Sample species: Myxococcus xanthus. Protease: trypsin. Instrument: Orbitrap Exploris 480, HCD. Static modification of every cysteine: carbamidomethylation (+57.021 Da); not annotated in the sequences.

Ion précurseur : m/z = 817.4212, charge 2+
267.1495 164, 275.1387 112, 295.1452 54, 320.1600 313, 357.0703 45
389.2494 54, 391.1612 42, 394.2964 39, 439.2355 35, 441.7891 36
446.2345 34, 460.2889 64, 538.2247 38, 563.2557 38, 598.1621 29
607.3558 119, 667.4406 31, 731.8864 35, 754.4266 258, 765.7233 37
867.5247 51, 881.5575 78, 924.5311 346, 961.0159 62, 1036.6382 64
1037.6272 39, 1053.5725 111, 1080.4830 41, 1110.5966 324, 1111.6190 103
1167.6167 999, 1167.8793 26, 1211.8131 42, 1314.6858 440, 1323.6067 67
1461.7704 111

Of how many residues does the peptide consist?
It contains 15 residues.

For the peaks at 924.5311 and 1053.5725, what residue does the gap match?
A residue mass of 129.0426, that of glutamate (E), matches the observed gap of 129.0414.

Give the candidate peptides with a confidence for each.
{"TAFFGGEGLFFATLR": "99%"}

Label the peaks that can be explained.
389.2494  y3
460.2889  y4
607.3558  y5
754.4266  y6
924.5311  y8
1053.5725  y9
1110.5966  y10
1167.6167  y11
1314.6858  y12
320.1600  b3
563.2557  b6-H2O
267.1495  FF-CO internal
295.1452  FF internal
391.1612  FGGE internal

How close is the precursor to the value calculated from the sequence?
Error -1.3 ppm vs. calculated m/z 817.4223.